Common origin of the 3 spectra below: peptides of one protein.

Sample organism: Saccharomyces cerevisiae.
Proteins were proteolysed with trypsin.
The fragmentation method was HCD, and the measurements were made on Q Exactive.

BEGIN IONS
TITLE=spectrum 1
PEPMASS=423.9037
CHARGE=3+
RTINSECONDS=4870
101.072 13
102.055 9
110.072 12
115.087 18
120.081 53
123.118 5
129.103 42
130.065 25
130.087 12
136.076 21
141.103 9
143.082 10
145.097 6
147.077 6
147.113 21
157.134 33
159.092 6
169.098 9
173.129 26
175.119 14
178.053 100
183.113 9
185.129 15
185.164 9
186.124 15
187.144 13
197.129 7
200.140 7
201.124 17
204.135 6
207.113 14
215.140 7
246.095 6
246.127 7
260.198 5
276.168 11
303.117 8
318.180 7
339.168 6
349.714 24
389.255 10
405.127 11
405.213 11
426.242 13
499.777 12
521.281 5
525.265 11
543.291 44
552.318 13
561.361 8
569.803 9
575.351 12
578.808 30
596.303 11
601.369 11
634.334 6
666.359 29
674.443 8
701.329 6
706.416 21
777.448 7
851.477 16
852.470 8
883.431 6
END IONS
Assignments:
- y(1), 175.119
- y(2), 276.168
- y(3), 389.255
- y(4), 552.318
- y(5), 666.359
- y(6), 851.477
- y(6)(2+), 426.242
- y(7)(2+), 499.777
- y(8)(2+), 543.291
- y(9)(2+), 578.808
- b(2), 185.129
- y(3)-18(2+), 186.124
- y(9)-18(2+), 569.803
- a(2), 157.134
- imm(F), 120.081
- imm(Y), 136.076
Peptide candidates:
1. LASFK(cam)NYLTR | 0.90

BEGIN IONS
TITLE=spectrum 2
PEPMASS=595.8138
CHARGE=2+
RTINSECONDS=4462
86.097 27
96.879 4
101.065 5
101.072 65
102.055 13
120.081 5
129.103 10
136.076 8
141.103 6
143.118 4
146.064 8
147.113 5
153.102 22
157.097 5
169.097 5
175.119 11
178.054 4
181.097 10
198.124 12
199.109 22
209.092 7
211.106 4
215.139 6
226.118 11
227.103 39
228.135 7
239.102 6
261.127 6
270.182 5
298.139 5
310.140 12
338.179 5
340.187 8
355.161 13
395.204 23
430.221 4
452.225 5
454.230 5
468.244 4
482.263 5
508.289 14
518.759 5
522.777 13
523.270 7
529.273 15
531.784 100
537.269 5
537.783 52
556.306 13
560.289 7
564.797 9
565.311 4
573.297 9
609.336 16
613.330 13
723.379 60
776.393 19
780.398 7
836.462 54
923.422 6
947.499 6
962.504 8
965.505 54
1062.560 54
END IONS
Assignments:
- y(1), 175.119
- y(2), 338.179
- y(3), 395.204
- y(4), 508.289
- y(5), 609.336
- y(6), 723.379
- y(7), 836.462
- y(8), 965.505
- y(9), 1062.560
- y(9)(2+), 531.784
- b(2), 226.118
- b(3), 355.161
- b(4), 468.244
- y(8)-18, 947.499
- y(9)-18(2+), 522.777
- y(9)-17(2+), 523.270
- a(1), 101.072
- a(2), 198.124
- internal-PE-28, 199.109
- internal-PE-18, 209.092
- internal-TI, 215.139
- internal-PE, 227.103
- internal-IN, 228.135
- internal-PEI, 340.187
- internal-PEIN, 454.230
- imm(L/I), 86.097
- imm(E), 102.055
- imm(Y), 136.076
Peptide candidates:
1. (cam)-APEINTIGYR | 0.85
2. none of these | 0.15

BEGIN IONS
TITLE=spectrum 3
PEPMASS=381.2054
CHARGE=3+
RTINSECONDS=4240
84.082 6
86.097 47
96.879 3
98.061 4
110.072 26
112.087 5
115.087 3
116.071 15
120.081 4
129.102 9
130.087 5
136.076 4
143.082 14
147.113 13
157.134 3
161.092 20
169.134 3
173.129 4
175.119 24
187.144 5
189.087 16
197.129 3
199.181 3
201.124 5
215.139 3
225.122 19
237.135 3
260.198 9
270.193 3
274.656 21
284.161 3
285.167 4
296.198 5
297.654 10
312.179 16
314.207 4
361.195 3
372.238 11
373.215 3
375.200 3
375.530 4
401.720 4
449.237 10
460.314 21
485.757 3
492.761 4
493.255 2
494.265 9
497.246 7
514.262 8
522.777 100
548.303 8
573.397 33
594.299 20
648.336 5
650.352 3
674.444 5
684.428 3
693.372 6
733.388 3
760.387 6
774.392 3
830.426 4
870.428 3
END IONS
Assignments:
- y(1), 175.119
- y(2), 312.179
- y(3), 449.237
- y(3)(2+), 225.122
- y(4), 548.303
- y(4)(2+), 274.656
- y(6), 760.387
- y(8)(2+), 494.265
- y(9)(2+), 522.777
- b(6), 594.299
- b(6)(2+), 297.654
- b(7), 693.372
- b(8), 830.426
- y(8)-17(2+), 485.757
- y(9)-17(2+), 514.262
- prec-18(3+), 375.200
- prec-17(3+), 375.530
- internal-VH, 237.135
- internal-GAR, 285.167
- imm(H), 110.072
- imm(R-17), 112.087
Peptide candidates:
1. PGARPDVHHR | 0.99

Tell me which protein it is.
Low-affinity Fe(2+) transport protein (FET4, P40988).

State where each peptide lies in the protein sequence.
PGARPDVHHR (11-20), LASFKNYLTR (164-173), APEINTIGYR (445-454).

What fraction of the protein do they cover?
5% coverage, from 30 of 552 residues.